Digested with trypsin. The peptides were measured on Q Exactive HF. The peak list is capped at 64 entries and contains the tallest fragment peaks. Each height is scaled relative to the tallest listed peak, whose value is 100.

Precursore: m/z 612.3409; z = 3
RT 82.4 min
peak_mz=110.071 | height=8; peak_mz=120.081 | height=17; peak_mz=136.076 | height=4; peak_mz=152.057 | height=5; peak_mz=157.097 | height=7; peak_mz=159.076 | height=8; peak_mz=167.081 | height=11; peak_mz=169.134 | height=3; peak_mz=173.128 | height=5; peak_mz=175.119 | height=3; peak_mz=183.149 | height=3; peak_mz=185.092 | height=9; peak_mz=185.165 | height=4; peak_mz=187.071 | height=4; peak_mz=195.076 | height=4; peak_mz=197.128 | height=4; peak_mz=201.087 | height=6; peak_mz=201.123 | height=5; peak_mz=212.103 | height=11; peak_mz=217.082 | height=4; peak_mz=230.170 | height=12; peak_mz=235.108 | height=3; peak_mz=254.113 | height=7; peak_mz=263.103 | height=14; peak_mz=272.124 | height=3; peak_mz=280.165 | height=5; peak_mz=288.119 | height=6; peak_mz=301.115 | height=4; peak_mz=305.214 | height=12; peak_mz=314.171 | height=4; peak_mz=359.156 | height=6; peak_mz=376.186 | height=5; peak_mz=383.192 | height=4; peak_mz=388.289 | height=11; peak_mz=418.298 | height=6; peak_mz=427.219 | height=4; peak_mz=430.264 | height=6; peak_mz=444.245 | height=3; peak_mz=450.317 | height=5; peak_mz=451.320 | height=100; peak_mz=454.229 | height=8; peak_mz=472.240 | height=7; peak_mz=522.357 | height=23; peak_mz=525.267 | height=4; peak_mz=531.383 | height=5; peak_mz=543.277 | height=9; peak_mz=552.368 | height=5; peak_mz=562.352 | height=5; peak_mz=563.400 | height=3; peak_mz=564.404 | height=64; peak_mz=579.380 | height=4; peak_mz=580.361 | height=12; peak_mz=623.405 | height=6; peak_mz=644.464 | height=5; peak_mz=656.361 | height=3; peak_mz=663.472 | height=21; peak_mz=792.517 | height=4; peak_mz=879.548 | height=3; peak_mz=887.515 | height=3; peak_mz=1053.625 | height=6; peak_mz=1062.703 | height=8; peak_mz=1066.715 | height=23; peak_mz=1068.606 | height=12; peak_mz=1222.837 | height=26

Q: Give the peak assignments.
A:
- y1, 451.320
- y2, 564.404
- y3, 663.472
- y4, 792.517
- y5, 879.548
- b2, 159.076
- b4, 359.156
- b5, 472.240
- b6, 543.277
- b7, 656.361
- b3-H2O, 212.103
- b5-H2O, 454.229
- b6-H2O, 525.267
- a5, 444.245
- internal-GE, 187.071
- internal-AE, 201.087
- internal-SE, 217.082
- internal-SAE, 288.119
- internal-GEN, 301.115
- internal-AEL, 314.171
- cleaved tag, 305.214

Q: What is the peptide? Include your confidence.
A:
#1 ASAELALGENSEVLK(tmtpro), 99%

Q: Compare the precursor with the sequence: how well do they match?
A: The error is 0.0 ppm relative to the theoretical m/z of 612.3409.